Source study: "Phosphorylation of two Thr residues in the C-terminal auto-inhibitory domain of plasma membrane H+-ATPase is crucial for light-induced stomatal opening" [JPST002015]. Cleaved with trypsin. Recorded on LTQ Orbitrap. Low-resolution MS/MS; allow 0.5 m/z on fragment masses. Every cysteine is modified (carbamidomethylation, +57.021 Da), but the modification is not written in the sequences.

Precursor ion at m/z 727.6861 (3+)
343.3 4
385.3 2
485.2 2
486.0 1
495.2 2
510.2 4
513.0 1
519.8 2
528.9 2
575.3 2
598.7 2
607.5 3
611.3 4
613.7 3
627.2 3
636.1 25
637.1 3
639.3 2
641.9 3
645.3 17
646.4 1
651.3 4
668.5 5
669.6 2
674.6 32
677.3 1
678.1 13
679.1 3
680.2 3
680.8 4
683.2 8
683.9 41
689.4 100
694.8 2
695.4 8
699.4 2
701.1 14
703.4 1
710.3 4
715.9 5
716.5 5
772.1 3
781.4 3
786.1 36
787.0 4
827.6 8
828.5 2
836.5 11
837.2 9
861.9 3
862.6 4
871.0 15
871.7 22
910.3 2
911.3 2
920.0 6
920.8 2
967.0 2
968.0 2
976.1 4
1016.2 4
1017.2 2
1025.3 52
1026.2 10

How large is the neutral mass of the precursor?
2180.036 Da, calculated as (m/z − 1.00728) × 3.

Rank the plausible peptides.
RHQPLHSLSSQEGLTS(ph)PIN (confidence 98%)

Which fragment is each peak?
343.3 [y3], 510.2 [y4], 611.3 [y5], 781.4 [y7], 910.3 [y8], 528.9 [b9++], 636.1 [b11++], 701.1 [b12++], 786.1 [b14++], 836.5 [b15++], 1025.3 [b18++], 683.9 [b18+++], 827.6 [b15-H2O++], 871.0 [b16-H3PO4++], 976.1 [b18-H3PO4++], 695.4 [p-H3PO4+++]